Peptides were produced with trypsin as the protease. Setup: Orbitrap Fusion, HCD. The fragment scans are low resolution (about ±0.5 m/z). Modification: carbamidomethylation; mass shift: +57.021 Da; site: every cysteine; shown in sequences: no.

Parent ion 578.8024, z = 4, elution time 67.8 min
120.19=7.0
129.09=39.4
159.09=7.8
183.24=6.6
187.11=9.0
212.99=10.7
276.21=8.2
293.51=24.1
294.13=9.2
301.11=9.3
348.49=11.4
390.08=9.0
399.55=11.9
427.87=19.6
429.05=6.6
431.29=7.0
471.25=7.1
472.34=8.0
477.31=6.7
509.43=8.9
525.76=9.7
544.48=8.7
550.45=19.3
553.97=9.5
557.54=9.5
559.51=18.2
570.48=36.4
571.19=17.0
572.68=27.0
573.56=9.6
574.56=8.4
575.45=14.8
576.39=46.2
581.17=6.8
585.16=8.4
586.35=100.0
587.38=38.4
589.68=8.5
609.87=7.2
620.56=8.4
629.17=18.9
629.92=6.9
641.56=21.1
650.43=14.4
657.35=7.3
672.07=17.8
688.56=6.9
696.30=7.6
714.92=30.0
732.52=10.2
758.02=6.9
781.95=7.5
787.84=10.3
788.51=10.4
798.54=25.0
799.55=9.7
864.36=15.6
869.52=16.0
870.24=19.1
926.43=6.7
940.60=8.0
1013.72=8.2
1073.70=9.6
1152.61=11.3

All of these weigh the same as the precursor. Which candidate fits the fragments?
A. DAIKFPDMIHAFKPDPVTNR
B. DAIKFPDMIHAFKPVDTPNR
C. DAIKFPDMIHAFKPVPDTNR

DAIKFPDMIHAFKPDPVTNR (A).

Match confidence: 0.99
Ions assigned:
120.19 imm(F)
159.09 a2+
187.11 b2+
390.08 y3+
471.25 y4-H2O+
472.34 y4-NH3+
509.43 y13+++
570.48 b15-H2O+++
572.68 y10++
575.45 b5+
585.16 b10++
586.35 y5+
587.38 y5+ M+1
620.56 b11++
629.17 y16+++
641.56 y11++
758.02 b13++
798.54 y7+
799.55 y7+ M+1
864.36 b15++
869.52 y15++
926.43 y8+
1073.70 y9+